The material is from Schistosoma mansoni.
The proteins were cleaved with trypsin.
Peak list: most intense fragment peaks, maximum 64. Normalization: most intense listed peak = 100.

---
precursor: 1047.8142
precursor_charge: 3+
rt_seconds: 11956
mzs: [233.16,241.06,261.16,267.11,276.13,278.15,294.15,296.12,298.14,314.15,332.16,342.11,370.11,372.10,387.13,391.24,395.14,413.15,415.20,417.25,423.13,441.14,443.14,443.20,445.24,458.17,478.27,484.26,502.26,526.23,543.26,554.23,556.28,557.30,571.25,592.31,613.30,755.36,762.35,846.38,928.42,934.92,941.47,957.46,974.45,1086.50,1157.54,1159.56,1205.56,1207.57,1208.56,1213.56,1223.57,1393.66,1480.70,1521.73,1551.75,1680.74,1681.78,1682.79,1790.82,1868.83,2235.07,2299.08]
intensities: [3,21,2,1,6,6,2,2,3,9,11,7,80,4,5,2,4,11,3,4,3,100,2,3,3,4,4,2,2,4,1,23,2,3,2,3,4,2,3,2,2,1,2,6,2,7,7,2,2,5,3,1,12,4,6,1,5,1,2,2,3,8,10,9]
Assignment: C(pyrocam)PEALFQPSFLGMEASGIHETTYNSIMK
Conf.: fair
Measured neutral mass: 3140.421 Da
Peak assignments:
ion	m/z
b4	441.14
b3	370.11
b5	554.23
b2	241.06
y10	1223.57
a4	413.15
internal PSF	332.16
internal PSF-18	314.15
y17	1868.83
a3	342.11
y9	1086.50
y2	278.15
y13	1480.70
internal FQ	276.13
y8	957.46
y14	1551.75
a5	526.23
y12	1393.66
y4	478.27
y5	592.31
internal PSFL	445.24
internal LF-28	233.16
b4-18	423.13
internal PEA	298.14
y10-18	1205.56
internal LF	261.16
y6	755.36
internal PSFLG	502.26
y3	391.24
internal HE	267.11
y17(2+)	934.92